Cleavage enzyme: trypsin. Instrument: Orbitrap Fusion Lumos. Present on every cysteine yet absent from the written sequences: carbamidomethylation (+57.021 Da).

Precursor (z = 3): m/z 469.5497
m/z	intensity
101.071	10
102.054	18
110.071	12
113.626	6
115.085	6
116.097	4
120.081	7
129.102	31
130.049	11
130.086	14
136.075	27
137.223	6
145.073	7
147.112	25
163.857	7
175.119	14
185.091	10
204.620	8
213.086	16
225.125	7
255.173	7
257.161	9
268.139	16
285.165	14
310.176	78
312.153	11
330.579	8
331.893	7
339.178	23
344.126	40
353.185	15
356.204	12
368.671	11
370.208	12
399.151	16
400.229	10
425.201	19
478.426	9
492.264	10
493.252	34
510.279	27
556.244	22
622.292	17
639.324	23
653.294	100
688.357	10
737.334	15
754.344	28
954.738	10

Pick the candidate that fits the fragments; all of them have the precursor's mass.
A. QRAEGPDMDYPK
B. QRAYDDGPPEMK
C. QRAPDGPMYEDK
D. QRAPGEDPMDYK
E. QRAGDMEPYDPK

D - QRAPGEDPMDYK.

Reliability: firm
Explained peaks: 101.071 a1, 102.054 imm E, 129.102 y1-H2O, 130.086 y1-NH3, 136.075 imm Y, 147.112 y1, 185.091 int DP-CO, 213.086 int DP, 268.139 b2-NH3, 285.165 b2, 310.176 y2, 339.178 b3-NH3, 344.126 int DPM, 356.204 b3, 368.671 b7-H2O²⁺, 399.151 int PGED, 425.201 y3, 492.264 b5-H2O, 493.252 b5-NH3, 510.279 b5, 556.244 y4, 622.292 b6-NH3, 639.324 b6, 653.294 y5, 754.344 b7